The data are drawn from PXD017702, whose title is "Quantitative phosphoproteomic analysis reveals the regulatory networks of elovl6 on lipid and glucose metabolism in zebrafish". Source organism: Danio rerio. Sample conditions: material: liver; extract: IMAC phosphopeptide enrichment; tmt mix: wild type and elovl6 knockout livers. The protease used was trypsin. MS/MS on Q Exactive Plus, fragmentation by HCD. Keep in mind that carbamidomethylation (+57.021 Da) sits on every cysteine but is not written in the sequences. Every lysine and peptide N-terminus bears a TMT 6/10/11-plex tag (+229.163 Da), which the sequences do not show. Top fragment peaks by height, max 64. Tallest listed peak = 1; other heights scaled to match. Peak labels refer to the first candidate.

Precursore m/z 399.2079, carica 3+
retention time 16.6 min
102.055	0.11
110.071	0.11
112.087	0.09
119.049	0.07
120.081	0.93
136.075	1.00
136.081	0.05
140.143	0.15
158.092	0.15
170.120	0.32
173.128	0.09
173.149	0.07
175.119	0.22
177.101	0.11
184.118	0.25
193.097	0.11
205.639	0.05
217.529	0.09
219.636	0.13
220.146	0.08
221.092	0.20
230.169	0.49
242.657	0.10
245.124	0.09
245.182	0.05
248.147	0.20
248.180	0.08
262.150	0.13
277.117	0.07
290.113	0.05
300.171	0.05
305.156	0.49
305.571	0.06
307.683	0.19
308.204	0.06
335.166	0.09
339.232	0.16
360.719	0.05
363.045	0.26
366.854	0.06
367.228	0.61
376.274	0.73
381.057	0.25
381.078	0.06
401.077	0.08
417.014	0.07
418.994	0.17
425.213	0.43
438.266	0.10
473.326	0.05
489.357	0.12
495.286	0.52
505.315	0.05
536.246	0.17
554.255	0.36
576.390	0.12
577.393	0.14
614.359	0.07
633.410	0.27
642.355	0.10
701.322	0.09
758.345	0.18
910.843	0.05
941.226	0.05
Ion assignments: 175.119 = y1 +R, 262.150 = y2 +S, 425.213 = y3 +Y, 554.255 = y4 +E, 701.322 = y5 +F, 758.345 = y6 +G, 367.228 = b1 +H, 184.118 = b1(2+), 438.266 = b2 +A, 219.636 = b2(2+), 495.286 = b3 +G, 248.147 = b3(2+), 642.355 = b4 +F, 158.092 = y1-NH3, 245.124 = y2-NH3, 536.246 = y4-H2O, 339.232 = a1, 614.359 = a4, 277.117 = FE internal, 102.055 = imm(E), 110.071 = imm(H), 112.087 = imm(R-NH3), 120.081 = imm(F), 136.075 = imm(Y), 230.169 = cleaved tag
First choice: HAGFEYSR
Chance of being right: 99%
Modifications: only the fixed ones; Molecular formula: C51[13C]4H79N14[15N]O15; Observed mass: 1194.602 Da; Order not shown by the fragments: none